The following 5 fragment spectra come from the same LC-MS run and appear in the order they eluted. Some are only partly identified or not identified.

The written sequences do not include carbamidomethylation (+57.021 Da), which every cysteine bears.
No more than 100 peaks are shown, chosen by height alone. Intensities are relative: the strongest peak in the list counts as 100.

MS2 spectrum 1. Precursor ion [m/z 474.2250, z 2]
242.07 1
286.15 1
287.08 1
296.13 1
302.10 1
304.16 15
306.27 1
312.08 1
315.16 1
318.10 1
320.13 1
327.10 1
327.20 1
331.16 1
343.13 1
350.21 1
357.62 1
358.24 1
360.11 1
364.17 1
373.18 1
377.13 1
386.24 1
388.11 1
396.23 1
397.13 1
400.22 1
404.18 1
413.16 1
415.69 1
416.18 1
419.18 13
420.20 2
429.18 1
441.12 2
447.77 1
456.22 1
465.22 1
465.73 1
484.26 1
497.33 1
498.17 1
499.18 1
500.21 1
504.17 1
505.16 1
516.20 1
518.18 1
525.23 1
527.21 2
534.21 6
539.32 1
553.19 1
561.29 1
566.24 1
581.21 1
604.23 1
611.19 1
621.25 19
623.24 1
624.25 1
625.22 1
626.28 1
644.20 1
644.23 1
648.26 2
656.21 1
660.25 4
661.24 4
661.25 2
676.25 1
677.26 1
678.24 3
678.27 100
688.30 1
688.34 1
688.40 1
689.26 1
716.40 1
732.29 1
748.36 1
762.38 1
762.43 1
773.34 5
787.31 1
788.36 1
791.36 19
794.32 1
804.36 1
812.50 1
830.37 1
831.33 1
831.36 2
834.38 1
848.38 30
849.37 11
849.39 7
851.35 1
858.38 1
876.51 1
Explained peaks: 304.16 y2+ | 419.18 y3+ | 534.21 y4+ | 621.25 y5+ | 678.27 y6+ | 791.36 y7+ | 848.38 y8+ | 327.20 b4+ | 773.34 b8+ | 286.15 y2-H2O+ | 516.20 y4-H2O+ | 660.25 y6-H2O+ | 661.24 y6-NH3+ | 830.37 y8-H2O+ | 831.36 y8-NH3+ | 415.69 y8-H2O++ | 416.18 y8-NH3++ | 396.23 b5-H2O+ | 626.28 b7-H2O+ | 465.22 precursor-H2O++ | 315.16 int GLGS | 318.10 int SDD | 661.25 y6-H2O+ M+1 | 849.37 y8+ M+1
Rank 1: VGLGSDDER
Confidence: 99%
Formula: C37H62N12O17; Cleavages seen: 8 of 8; From protein: TonB-dependent receptor (CCNA_03444, A0A0H3CDA5); Location: 765-773

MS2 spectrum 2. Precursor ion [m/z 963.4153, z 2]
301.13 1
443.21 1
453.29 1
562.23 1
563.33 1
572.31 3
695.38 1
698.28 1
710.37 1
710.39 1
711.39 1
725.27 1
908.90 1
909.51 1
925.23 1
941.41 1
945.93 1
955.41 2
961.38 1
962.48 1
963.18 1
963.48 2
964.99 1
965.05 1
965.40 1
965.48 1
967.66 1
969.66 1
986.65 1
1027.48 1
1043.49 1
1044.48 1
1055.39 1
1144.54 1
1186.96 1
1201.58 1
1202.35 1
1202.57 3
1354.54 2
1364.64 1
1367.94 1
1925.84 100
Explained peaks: 572.31 y5+ | 1043.49 y9+ | 1144.54 y10+ | 1201.58 y11+ | 1364.64 y12+ | 725.27 b5+ | 1354.54 b11+ | 1925.84 precursor+
Rank 1: TYCHYGTGNYHPQTAR
Confidence: 60%

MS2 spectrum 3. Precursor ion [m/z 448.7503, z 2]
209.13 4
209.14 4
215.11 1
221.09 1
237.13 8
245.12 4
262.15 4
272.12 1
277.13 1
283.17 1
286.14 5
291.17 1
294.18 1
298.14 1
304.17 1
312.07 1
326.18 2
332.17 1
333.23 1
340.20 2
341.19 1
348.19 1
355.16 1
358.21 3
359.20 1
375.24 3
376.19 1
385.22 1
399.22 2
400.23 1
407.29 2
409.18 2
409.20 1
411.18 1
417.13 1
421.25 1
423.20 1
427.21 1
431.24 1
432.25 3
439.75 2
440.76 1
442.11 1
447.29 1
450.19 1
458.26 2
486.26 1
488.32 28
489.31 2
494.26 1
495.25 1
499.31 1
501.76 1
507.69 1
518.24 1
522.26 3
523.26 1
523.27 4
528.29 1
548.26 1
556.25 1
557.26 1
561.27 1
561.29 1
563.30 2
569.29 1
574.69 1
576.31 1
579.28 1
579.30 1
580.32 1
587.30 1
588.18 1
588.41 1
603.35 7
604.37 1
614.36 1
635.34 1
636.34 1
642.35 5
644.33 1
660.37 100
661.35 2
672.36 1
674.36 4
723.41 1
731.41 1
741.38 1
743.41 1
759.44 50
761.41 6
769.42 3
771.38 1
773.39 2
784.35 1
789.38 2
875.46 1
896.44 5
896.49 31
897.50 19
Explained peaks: 262.15 y2+ | 375.24 y3+ | 488.32 y4+ | 603.35 y5+ | 660.37 y6+ | 759.44 y7+ | 237.13 b2+ | 409.18 b4+ | 522.26 b5+ | 635.34 b6+ | 245.12 y2-NH3+ | 358.21 y3-NH3+ | 642.35 y6-H2O+ | 209.14 a2+ | 439.75 precursor-H2O++ | 896.49 precursor+ | 272.12 int VGD | 286.14 int GDI | 399.22 int GDIL | 400.23 int GDIL M+1 | 897.50 precursor+ M+1
Rank 1: HVGDILSR
Confidence: 99%
Formula: C38H65N13O12; Cleavages seen: 6 of 7; From protein: Type I secretion protein CdzA, transmembrane ATPase/peptidase (cdzA, A0A0H3C646); Location: 276-283

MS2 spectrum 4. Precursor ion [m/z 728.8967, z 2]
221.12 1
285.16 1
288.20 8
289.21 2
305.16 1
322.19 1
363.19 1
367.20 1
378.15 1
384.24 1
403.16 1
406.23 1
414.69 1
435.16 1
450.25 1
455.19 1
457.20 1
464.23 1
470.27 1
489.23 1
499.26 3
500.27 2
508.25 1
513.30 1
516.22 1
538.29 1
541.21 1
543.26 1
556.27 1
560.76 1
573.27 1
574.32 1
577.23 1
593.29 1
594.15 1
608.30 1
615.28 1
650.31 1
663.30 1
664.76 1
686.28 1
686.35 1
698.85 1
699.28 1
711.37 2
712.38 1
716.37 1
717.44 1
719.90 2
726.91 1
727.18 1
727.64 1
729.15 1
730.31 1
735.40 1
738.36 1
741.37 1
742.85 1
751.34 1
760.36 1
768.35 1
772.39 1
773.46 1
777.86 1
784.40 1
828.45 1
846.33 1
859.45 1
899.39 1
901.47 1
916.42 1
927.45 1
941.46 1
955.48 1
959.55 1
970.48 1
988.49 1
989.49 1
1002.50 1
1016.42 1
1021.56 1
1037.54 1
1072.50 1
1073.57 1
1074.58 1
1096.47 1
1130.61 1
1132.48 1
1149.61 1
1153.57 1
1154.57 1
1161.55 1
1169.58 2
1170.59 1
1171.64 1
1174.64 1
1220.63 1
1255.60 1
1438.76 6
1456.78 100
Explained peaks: 288.20 y2+ | 773.46 y7+ | 1073.57 y11+ | 285.16 b2+ | 384.24 b3+ | 499.26 b4+ | 741.37 b8+ | 1169.58 b12+ | 367.20 b3-NH3+ | 1037.54 b11-NH3+ | 719.90 precursor-H2O++ | 1456.78 precursor+ | 1074.58 y11+ M+1 | 1170.59 b12+ M+1
Rank 1: QRVDGGAGSLLDLR
Confidence: 60%

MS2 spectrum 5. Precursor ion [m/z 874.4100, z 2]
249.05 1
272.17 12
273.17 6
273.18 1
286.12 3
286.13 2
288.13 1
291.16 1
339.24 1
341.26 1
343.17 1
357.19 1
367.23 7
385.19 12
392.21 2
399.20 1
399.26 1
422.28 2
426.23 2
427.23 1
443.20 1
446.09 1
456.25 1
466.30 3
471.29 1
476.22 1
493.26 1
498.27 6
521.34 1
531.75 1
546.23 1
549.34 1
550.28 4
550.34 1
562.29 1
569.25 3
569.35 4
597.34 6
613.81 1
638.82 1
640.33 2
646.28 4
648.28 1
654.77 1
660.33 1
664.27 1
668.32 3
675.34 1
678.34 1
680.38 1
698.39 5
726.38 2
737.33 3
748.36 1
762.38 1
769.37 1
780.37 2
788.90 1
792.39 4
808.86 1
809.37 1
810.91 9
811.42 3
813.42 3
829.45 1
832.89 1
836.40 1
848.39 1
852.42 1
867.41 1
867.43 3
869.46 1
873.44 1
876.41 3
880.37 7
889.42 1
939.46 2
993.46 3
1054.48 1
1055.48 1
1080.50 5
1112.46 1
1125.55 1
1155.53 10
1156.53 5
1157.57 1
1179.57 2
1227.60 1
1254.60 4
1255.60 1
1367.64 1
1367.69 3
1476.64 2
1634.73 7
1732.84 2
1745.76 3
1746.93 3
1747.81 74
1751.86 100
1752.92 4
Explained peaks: 272.17 y2+ | 646.28 y6+ | 880.37 y8+ | 993.46 y9+ | 1080.50 y10+ | 1179.57 y11+ | 1634.73 y16+ | 569.25 b6+ | 668.32 b7+ | 1476.64 b15+ | 531.75 y10-H2O++ | 808.86 y16-H2O++ | 737.33 b8-H2O+ | 640.33 a7+ | 1747.81 precursor+
Rank 1: LPDGADVSLSFSGDDPR
Confidence: 90%
Formula: C74H114N20O29; Cleavages seen: 7 of 16; From protein: Beta sliding clamp (dnaN, B8GXP6); Location: 81-97

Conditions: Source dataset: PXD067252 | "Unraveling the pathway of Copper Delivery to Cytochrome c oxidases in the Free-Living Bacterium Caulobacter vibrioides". Biological source: Caulobacter vibrioides NA1000. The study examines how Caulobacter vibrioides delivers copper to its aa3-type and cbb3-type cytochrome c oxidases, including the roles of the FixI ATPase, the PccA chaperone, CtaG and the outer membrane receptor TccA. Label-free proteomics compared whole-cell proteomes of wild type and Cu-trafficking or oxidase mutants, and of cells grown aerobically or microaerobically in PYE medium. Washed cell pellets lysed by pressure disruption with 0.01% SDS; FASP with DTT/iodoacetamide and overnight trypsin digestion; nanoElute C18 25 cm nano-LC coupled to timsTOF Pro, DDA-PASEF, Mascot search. The sample: strain: NA1000; material: whole cells. Enzymatic digestion was performed using trypsin. MS used: timsTOF Pro.